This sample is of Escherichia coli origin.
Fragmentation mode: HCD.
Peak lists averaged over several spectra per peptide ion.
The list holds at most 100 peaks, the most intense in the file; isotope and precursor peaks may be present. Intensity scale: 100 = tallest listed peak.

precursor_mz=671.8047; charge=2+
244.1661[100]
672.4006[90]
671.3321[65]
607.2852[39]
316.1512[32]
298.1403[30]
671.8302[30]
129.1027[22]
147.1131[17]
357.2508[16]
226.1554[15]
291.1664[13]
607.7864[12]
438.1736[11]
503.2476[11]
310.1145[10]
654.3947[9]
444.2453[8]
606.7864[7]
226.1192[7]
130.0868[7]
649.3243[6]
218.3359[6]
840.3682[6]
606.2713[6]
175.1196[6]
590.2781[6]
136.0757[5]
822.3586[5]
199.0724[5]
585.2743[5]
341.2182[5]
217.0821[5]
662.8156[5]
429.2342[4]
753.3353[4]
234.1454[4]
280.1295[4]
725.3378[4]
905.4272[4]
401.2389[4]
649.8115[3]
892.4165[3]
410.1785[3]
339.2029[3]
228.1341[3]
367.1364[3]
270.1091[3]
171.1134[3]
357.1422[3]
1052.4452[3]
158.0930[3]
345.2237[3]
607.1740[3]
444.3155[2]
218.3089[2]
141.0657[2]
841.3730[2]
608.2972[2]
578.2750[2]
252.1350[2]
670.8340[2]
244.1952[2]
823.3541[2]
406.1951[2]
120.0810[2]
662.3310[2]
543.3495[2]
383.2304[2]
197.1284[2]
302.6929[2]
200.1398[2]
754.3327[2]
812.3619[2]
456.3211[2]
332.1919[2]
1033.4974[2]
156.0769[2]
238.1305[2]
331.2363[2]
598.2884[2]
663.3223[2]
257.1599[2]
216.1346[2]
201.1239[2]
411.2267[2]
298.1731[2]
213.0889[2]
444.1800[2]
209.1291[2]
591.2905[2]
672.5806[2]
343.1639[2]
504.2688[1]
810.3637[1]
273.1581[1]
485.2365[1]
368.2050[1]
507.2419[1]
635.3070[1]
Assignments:
m/z 147.1131: y1 +K
m/z 234.1454: y2 +S
m/z 291.1664: y3 +G
m/z 406.1951: y4 +D
m/z 503.2476: y5 +P
m/z 590.2781: y6 +S
m/z 1033.4974: y11
m/z 310.1145: b2 +[+58.0055]-HN
m/z 367.1364: b3 +G
m/z 438.1736: b4 +A
m/z 606.2713: b6 +PA
m/z 753.3353: b7 +F
m/z 840.3682: b8 +S
m/z 1052.4452: b10 +PD
m/z 129.1027: y1-H2O
m/z 130.0868: y1-NH3
m/z 216.1346: y2-H2O
m/z 273.1581: y3-H2O
m/z 485.2365: y5-H2O
m/z 822.3586: b8-H2O
m/z 410.1785: a4
m/z 578.2750: a6
m/z 725.3378: a7
m/z 812.3619: a8
m/z 226.1192: int. GAP
m/z 270.1091: int. PDG
m/z 357.1422: int. SPDG
m/z 120.0810: imm(F)
m/z 591.2905: y6 13C
m/z 754.3327: b7 13C
m/z 823.3541: b8-H2O 13C
m/z 841.3730: b8 13C
Interpretation: [+58.0055]-HNGAPAFSPDGSK - 99%
PTMs: carboxymethylation on the N-terminus
Elemental formula: C57H83N17O21
Monoisotopic mass: 1341.5949 Da
Share of listed intensity explained: 22%
Bonds covered: 10 of 12
Protein match: Tol-Pal system protein TolB (tolB, P0A855)
Species: Escherichia coli